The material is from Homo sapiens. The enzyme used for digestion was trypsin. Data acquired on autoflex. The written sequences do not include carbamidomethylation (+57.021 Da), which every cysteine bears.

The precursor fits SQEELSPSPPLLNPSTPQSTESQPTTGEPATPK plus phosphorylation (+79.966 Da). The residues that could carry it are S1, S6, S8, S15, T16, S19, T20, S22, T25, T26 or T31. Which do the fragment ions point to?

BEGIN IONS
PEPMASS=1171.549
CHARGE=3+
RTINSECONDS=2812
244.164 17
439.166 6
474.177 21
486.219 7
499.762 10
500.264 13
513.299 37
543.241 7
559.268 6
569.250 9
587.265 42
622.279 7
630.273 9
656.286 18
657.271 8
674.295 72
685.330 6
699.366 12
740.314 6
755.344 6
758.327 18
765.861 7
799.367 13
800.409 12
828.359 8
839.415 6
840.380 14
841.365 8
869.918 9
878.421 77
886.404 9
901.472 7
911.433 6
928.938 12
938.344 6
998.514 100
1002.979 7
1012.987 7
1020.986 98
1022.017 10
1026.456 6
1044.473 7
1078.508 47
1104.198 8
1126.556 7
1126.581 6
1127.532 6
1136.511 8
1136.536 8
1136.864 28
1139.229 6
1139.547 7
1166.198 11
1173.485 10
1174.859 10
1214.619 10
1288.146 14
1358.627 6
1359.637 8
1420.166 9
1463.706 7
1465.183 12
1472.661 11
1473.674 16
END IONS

The signal assigned to b6 at 674.295 and y27^2+ at 1420.166 is compatible with S8 and not with S6. Evidence: b4 at 474.177, b5 at 587.265 and b6 at 674.295. Fits S8. Does not fit S1. y20^2+ at 1020.986, y25^2+ at 1288.146 and b13 at 1472.661 will fit S8 but will not fit S15. Modified at S8: SQEELSPS(ph)PPLLNPSTPQSTESQPTTGEPATPK.

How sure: firm
Identified fragments:
244.164	y2
474.177	b4
486.219	PTTGE internal
499.762	y10^2+
500.264	y10^2+ 13C
513.299	y5
543.241	PQSTE internal
559.268	a5
569.250	b5-H2O
587.265	b5
630.273	PQSTES internal
656.286	b6-H2O
657.271	b6-NH3
674.295	b6
685.330	PS(ph)PPLL internal
699.366	y7
765.861	y15^2+
800.409	y8
840.380	b8-H3PO4
869.918	y17-NH3^2+
878.421	y17^2+
901.472	y9
928.938	y18^2+
938.344	b8
998.514	y10
1020.986	y20^2+
1126.581	y11
1288.146	y25^2+
1358.627	b12
1359.637	b12 13C
1420.166	y27^2+
1463.706	y28^2+
1472.661	b13
1473.674	b13 13C